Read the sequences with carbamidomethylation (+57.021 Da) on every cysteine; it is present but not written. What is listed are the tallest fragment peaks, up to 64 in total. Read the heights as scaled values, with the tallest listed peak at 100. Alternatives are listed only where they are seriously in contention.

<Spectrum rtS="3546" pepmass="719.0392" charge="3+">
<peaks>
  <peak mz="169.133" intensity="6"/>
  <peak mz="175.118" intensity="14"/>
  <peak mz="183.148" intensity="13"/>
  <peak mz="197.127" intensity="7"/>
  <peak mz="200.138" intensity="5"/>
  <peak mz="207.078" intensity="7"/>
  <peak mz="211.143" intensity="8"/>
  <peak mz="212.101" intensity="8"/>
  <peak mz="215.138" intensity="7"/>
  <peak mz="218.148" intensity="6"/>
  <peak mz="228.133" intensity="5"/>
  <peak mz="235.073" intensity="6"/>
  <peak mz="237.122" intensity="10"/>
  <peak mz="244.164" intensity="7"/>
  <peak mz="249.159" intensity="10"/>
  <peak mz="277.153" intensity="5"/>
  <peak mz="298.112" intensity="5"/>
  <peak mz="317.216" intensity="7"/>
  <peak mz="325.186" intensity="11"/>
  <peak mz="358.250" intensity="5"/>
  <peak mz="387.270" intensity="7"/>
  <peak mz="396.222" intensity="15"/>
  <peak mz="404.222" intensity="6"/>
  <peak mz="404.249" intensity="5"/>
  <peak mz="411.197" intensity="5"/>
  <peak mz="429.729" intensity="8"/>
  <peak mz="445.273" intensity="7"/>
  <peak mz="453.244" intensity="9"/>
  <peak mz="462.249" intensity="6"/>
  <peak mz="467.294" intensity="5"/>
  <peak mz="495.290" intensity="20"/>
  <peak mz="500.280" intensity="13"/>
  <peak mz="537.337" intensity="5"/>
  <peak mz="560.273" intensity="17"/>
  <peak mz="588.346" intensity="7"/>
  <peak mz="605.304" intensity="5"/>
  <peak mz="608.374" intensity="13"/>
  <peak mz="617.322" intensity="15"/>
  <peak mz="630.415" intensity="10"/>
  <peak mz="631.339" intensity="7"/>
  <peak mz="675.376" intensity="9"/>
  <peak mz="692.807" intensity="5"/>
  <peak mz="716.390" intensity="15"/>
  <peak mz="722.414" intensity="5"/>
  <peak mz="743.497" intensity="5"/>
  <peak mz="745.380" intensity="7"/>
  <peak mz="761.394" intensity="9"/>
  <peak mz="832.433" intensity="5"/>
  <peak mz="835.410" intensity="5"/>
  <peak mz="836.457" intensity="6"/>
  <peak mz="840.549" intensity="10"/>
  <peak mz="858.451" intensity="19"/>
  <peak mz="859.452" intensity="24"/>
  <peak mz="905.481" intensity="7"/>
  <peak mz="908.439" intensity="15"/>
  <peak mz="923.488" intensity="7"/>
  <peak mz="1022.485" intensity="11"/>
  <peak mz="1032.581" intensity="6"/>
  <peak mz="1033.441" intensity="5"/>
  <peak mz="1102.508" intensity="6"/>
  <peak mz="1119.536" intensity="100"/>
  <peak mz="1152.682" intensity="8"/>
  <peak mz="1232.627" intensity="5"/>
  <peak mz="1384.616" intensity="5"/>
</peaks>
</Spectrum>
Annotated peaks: 175.118 y1 +R; 387.270 y3 +VL; 631.339 y5 +ED; 745.380 y6 +N; 908.439 y7 +Y; 1022.485 y8 +N; 1119.536 y9 +P; 560.273 y9^2+; 1232.627 y10 +L; 197.127 b2 +PV; 325.186 b3 +Q; 396.222 b4 +A; 495.290 b5 +V; 608.374 b6 +I; 722.414 b7 +N; 836.457 b8 +N; 923.488 b9 +S; 1102.508 y9-NH3; 905.481 b9-H2O; 169.133 a2; 467.294 a5; 183.148 int(LP-CO); 200.138 int(VQ-CO); 211.143 int(LP); 212.101 int(PN); 228.133 int(VQ)
Putative peptide: PVQAVINNSLPNYNEDVLR, 99%
Modified residues: none
Formula: C94H151N27O31
Error: -5.2 ppm
Bond coverage: 15 of 18
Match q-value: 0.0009
Neutral mass: 2154.096 Da
Order not shown by the fragments: P1-V2, E15-D16, V17-L18

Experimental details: Cleavage enzyme: trypsin. The instrument in this experiment was Orbitrap Fusion Lumos; ions were fragmented by HCD.